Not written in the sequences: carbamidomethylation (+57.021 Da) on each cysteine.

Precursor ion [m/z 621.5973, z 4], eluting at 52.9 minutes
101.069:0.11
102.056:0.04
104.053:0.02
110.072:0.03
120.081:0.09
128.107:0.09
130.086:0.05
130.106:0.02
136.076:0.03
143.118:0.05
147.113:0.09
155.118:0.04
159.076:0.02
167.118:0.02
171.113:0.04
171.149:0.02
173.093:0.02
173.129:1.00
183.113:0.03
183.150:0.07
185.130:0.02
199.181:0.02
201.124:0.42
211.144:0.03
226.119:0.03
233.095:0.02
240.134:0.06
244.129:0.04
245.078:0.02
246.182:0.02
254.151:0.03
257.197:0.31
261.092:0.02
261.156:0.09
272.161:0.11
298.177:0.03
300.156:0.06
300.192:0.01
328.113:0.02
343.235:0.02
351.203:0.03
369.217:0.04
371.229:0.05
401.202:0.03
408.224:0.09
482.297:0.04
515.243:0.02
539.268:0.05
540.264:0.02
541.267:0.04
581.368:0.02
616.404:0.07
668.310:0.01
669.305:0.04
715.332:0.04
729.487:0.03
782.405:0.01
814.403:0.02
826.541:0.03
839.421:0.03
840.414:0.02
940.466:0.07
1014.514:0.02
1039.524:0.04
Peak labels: y_1 = 147.11, y_2 = 246.18, y_3 2+ = 173.13, y_6 = 616.40, y_7 = 729.49, y_8 = 826.54, b_5 = 515.24, b_7 = 715.33, b_8 = 814.40, b_10 = 1014.51, y_1-NH3 = 130.09, y_6-NH3 2+ = 300.19, a_2 = 173.09, internal-AVT-H2O = 254.15, internal-AVT = 272.16, internal-PLS = 298.18, internal-EAV = 300.16, internal-AVTV = 371.23, internal-EAVT = 401.20, internal-PLSAL = 482.30, internal-PLSALV = 581.37, E immonium = 102.06
Match: AEKGEEAVTVKVDETAPLSALVVK
Certainty: fairly high
Formula: C109H187N27O38
Theoretical neutral mass: 2482.3530 Da
Mass error: +2.8 ppm
Intensity explained: 45%
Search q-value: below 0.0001
From protein: Elongation factor G (fusA, A0A0B7GUM4)
Neutral mass: 2482.360 Da
Order not fixed by the main ion series: A1-E5, E6-A7, T9-V10, K11-A16, S19-L21

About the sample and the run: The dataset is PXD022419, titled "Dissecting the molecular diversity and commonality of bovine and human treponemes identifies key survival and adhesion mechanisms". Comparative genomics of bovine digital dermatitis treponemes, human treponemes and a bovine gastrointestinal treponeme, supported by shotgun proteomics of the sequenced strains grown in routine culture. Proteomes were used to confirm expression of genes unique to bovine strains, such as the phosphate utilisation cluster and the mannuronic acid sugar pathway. The sample: material: cell pellet. Peptides were produced with trypsin as the protease. Spectra were acquired on Q Exactive.